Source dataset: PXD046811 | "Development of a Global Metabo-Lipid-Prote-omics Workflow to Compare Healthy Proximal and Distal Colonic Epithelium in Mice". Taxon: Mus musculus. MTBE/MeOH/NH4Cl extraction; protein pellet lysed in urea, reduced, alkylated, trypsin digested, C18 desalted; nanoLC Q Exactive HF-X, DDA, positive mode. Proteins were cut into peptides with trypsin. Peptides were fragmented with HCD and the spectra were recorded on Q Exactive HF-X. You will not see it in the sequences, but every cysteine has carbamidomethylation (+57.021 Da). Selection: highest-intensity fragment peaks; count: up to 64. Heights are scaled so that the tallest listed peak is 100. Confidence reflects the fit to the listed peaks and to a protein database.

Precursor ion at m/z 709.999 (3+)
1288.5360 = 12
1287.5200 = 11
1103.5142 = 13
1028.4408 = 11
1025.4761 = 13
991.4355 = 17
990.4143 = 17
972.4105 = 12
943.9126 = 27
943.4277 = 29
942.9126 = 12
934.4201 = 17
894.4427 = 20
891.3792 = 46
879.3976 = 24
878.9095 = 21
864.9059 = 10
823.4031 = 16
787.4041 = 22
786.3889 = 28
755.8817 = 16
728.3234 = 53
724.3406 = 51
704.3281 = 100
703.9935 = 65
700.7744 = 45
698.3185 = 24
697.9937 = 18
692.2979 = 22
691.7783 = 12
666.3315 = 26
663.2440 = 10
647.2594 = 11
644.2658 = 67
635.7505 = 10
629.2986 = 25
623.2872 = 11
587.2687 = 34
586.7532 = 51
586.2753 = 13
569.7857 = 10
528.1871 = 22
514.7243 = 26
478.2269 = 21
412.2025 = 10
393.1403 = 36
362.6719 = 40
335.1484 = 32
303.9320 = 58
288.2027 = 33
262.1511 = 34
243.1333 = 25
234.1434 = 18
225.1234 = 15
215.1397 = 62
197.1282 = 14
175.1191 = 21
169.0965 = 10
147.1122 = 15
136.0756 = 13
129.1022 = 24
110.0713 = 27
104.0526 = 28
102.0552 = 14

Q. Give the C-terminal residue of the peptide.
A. K, that is, lysine.

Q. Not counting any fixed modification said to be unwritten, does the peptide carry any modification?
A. No modifications to list.

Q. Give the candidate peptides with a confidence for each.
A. EIESCKNELMAVHSEHSK 99%

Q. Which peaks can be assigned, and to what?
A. 102.0552 -> a(1)+, 104.0526 -> imm. M, 110.0713 -> imm. H, 129.1022 -> y(1)-H2O+, 147.1122 -> y(1)+, 215.1397 -> a(2)+, 225.1234 -> b(2)-H2O+, 234.1434 -> y(2)+, 243.1333 -> b(2)+, 362.6719 -> y(6)++, 412.2025 -> y(7)++, 569.7857 -> y(10)++, 586.2753 -> y(15)+++, 587.2687 -> y(5)+, 703.9935 -> parent-H2O+++, 704.3281 -> parent-NH3+++, 724.3406 -> y(6)+, 823.4031 -> y(7)+, 878.9095 -> y(15)++, 879.3976 -> b(15)++, 894.4427 -> y(8)+, 934.4201 -> y(16)-H2O++, 943.4277 -> y(16)++, 972.4105 -> b(8)-H2O+, 990.4143 -> b(8)+, 991.4355 -> b(17)++, 1025.4761 -> y(9)+, 1103.5142 -> b(9)+, 1288.5360 -> b(11)-NH3+